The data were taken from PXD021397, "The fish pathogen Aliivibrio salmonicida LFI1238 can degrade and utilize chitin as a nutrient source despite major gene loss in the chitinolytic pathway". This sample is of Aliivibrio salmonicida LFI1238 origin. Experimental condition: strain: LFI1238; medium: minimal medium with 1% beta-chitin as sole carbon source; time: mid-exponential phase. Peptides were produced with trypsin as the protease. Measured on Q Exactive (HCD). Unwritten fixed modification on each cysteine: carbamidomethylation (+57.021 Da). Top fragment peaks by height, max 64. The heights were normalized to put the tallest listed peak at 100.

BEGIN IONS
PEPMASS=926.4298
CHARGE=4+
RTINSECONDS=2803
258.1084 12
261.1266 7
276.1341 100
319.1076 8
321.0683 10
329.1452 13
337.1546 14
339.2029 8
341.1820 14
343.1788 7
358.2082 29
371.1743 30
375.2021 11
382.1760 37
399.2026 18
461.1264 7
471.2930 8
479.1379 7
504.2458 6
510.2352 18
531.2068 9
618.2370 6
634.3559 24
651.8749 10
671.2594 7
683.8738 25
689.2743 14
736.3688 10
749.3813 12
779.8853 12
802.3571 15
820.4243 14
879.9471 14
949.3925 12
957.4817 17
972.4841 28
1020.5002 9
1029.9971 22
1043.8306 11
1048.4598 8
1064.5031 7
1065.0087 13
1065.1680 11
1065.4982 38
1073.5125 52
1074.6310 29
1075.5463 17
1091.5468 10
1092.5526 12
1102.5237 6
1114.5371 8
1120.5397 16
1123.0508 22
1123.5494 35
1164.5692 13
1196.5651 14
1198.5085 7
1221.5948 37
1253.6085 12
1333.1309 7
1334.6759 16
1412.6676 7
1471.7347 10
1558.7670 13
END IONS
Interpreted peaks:
276.13 int. FQ
1073.51 y19++
1065.50 y28+++ 13C
382.18 b3
1221.59 y10
1123.55 y20++ 13C
371.17 int. PLC
358.21 y3
972.48 y17++
634.36 y5
1123.05 y20++
1030.00 y18++
510.24 b4
957.48 y8
1120.54 y9
1334.68 y11
689.27 int. PLCCSA
341.18 y3-NH3
820.42 y7
1196.57 y21++
879.95 y15++
1558.77 y13
1065.01 y19-NH3++
1164.57 y21-CH4SO++
749.38 y6
779.89 y13++
1065.17 y28+++
736.37 y12++
1471.73 y12
321.07 int. CC
531.21 int. PLCC
339.20 int. QPL
319.11 int. CSA
471.29 y4
1114.54 y20-NH3++
479.14 int. CCSA
1198.51 b10
261.13 int. LM[+15.9949]
1064.50 y19-H2O++
1102.52 y9-H2O
618.24 int. PLCCS
Assignment: SFFQPLCCSALM[+15.9949]VSN[+0.9840]GQSLSHLTYHADYLNPK
Confidence in the match: high, 98%
Chemical formula: C163H244N42O51S3
Error: -1.4 ppm
Intensity explained: 74%
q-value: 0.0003
Source protein: L-2,4-diaminobutyrate decarboxylase (VSAL_I0134, B6EP92)
Position in protein: 327-358
Organism: Aliivibrio salmonicida
Order not fixed by the main ion series: S1-F3, P5-A10, G16-Q17, S18-L19, N30-K32